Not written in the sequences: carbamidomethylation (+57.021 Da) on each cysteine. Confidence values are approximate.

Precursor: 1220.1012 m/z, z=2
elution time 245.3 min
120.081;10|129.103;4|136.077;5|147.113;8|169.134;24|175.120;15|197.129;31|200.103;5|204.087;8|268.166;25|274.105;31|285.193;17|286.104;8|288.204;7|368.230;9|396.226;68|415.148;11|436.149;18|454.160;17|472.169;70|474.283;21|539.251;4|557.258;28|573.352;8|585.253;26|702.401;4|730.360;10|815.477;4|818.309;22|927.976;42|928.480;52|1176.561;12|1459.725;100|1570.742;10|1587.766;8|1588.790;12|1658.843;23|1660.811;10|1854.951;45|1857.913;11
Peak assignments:
169.134	internal-PV-CO
175.120	y1
197.129	internal-PV
200.103	internal-AQ
268.166	internal-GIP
274.105	internal-SEG
286.104	b3
288.204	y2
396.226	internal-PVAQ
415.148	b4
454.160	b5-H2O
472.169	b5
474.283	y3
557.258	a6
573.352	y4
585.253	b6
702.401	y5
730.360	y12++
815.477	y6
927.976	y16++
928.480	y16++ 13C
1176.561	y9
1459.725	y12
1570.742	y13-NH3
1658.843	y14
1854.951	y16
Best candidate: (-17.03)-QSSEGIPVAQPSVMDDIEVWLR - 99%
Elemental formula: C107H167N27O36S
Theoretical neutral mass: 2438.1788 Da
Explained intensity: 82%
Neutral mass: 2438.188 Da
Residues whose order the peaks leave open: Q1-S3, P7-V8, A9-Q10, P11-V13, M14-D16

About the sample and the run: The material is from Homo sapiens. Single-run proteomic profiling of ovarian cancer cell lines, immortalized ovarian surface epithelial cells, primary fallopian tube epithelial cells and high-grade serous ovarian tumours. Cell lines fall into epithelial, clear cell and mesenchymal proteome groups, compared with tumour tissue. Conditions of this sample: material: cell line; clinical group: cervical cancer; strain: ME180C13. Enzyme: trypsin. How were the ions fragmented? By HCD.